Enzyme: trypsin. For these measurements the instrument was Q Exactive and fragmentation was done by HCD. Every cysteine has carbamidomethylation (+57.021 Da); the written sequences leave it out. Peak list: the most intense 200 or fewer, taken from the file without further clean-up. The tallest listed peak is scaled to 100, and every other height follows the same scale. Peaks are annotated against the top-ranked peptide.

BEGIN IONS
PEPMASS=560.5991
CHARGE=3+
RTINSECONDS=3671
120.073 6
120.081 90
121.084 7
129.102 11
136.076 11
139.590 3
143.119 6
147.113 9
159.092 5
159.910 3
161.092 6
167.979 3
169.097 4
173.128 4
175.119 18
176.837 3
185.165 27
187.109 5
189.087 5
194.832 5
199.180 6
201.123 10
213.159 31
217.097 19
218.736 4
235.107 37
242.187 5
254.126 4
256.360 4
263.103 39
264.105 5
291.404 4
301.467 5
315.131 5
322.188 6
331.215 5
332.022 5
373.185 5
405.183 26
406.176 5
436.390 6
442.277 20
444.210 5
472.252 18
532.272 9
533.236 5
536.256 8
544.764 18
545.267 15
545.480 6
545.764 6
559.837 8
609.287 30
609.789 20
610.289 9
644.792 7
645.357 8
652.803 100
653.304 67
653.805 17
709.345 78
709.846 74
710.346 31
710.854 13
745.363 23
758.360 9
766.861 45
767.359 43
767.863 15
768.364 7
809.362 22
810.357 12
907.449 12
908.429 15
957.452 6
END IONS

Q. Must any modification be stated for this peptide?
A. The answer is no.

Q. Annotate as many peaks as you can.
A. 120.081 is immonium F | 121.084 is immonium F isotope | 173.128 is internal LS-CO | 175.119 is y(1)+ | 201.123 is internal LS | 235.107 is a(2)+ | 263.103 is b(2)+ | 264.105 is b(2)+ isotope | 373.185 is internal SER | 442.277 is y(4)+ | 444.210 is internal LSEN | 536.256 is y(9)-NH3++ | 544.764 is y(9)++ | 545.267 is y(9)++ isotope | 545.764 is y(9)++ 2nd isotope | 609.287 is y(10)++ | 609.789 is y(10)++ isotope | 610.289 is y(10)++ 2nd isotope | 652.803 is y(11)++ | 653.304 is y(11)++ isotope | 653.805 is y(11)++ 2nd isotope | 709.345 is y(12)++ | 709.846 is y(12)++ isotope | 710.346 is y(12)++ 2nd isotope | 710.854 is y(12)++ 3rd isotope | 766.861 is y(13)++ | 767.359 is y(13)++ isotope | 767.863 is y(13)++ 2nd isotope | 768.364 is y(13)++ 3rd isotope | 957.452 is y(8)-NH3+

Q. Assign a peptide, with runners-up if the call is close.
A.
  FDLSENCSERPGLR: 0.99

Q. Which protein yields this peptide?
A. Dynactin subunit 1 (Dctn1, O08788), residues 630 to 643.